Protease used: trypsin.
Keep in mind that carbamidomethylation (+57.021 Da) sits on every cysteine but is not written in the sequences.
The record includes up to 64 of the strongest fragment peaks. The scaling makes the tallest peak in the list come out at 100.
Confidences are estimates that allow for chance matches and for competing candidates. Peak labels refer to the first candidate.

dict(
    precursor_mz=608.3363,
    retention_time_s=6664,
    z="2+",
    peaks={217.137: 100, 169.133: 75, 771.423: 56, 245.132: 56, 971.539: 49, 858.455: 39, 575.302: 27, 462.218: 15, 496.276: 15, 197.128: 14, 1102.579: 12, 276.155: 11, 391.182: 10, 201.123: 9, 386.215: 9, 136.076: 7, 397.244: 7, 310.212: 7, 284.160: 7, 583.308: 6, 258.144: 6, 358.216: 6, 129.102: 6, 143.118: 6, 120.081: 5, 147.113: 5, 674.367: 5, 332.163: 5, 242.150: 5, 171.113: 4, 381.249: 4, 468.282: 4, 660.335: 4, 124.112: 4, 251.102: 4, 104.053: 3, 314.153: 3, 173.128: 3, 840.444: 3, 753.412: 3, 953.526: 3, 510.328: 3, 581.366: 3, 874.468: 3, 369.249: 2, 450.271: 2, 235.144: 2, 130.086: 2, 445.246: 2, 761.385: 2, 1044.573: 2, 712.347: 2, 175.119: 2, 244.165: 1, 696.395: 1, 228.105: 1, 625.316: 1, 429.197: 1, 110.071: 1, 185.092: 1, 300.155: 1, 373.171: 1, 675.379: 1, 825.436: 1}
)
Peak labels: 147.11 y1 +K; 276.16 y2 +E; 391.18 y3 +N(deam); 462.22 y4 +A; 575.30 y5 +L; 674.37 y6 +V; 771.42 y7 +P; 386.22 y7^2; 858.46 y8 +S; 971.54 y9 +L; 1102.58 y10 +M; 245.13 b2 +IM; 358.22 b3 +L; 445.25 b4 +S; 129.10 y1-18; 130.09 y1-17; 258.14 y2-18; 373.17 y3-18; 753.41 y7-18; 840.44 y8-18; 953.53 y9-18; 217.14 a2; 169.13 internal PV-28; 173.13 internal LS-28; 185.09 internal SP; 197.13 internal PV; 201.12 internal LS; 284.16 internal SPV; 300.16 internal LAN(deam); 310.21 internal PVL; 314.15 internal MLS-18; 332.16 internal MLS; 381.25 internal PVLA; 397.24 internal LSPV; 429.20 internal LAN(deam)E; 496.28 internal PVLAN(deam); 625.32 internal PVLAN(deam)E; 104.05 immonium M
Likeliest peptide: IMLSPVLAN(deam)EK, almost certain
Calculated monoisotopic mass: 1214.6581 Da; Precursor error: -0.0 ppm; Backbone bonds with an ion: 10 of 10; Observed mass: 1214.658 Da